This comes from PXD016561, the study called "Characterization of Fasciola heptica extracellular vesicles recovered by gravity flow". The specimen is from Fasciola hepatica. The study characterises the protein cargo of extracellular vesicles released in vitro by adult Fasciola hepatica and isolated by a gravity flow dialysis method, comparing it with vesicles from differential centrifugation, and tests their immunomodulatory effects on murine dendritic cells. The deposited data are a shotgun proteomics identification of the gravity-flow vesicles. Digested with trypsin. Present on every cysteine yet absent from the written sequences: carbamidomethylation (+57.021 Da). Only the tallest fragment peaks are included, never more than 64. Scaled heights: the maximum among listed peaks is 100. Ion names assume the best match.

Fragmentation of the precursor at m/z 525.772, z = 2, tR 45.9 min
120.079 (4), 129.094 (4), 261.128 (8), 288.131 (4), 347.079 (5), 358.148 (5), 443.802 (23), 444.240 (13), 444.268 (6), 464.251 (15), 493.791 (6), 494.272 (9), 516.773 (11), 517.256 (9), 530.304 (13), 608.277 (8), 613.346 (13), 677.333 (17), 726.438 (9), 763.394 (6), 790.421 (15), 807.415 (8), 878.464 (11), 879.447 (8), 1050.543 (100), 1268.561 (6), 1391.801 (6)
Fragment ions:
261.128	b2
444.240	y8^2+
516.773	parent-18^2+
517.256	parent-17^2+
530.304	y5
677.333	y6
790.421	y7
1050.543	parent
Peptide candidates:
1) YPLM(+15.99)AAVNR | 99%
Elemental formula: C46H75N13O13S; Explained intensity: 54%; Bond coverage: 4 of 8; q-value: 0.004; Neutral mass: 1049.529 Da; Order not shown by the fragments: A5-R9